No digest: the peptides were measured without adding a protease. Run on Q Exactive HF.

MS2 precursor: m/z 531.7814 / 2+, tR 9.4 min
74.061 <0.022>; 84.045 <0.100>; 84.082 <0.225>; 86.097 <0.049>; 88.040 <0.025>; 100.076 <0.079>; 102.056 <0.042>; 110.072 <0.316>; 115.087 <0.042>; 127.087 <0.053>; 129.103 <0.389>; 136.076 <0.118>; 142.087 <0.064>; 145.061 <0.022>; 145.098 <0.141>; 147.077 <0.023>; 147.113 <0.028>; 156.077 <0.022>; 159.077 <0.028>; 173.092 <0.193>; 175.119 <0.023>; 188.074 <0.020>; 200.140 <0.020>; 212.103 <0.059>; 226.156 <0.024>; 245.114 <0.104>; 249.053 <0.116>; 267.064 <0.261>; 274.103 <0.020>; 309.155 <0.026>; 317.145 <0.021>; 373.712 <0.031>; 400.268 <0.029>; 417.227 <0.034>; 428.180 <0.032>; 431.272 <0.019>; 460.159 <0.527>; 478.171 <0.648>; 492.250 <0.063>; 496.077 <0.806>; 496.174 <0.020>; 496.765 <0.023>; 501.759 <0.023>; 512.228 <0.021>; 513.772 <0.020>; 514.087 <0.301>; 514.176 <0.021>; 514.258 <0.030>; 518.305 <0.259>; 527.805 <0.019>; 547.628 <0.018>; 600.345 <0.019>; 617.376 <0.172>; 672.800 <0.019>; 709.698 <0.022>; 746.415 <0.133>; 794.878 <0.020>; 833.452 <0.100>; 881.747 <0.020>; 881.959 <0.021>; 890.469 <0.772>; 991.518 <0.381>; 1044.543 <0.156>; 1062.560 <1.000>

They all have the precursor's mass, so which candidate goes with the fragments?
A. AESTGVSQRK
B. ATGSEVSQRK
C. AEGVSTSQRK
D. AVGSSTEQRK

(B)
Matched b and y ions: 5 for A, 12 for B, 4 for C and 3 for D.

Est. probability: 99%
Peak identities: y1+ 147.113 | y3+ 431.272 | y4+ 518.305 | y5+ 617.376 | y6+ 746.415 | y6++ 373.712 | y7+ 833.452 | y7++ 417.227 | y8+ 890.469 | y9+ 991.518 | b2+ 173.092 | b4+ 317.145 | y1-H2O+ 129.103 | y5-NH3+ 600.345 | b3-H2O+ 212.103 | b5-H2O+ 428.180 | a2+ 145.098 | parent+ 1062.560 | internal-GSE 274.103 | T immonium 74.061 | E-H2O immonium 84.045 | K-NH3 immonium 84.082 | E immonium 102.056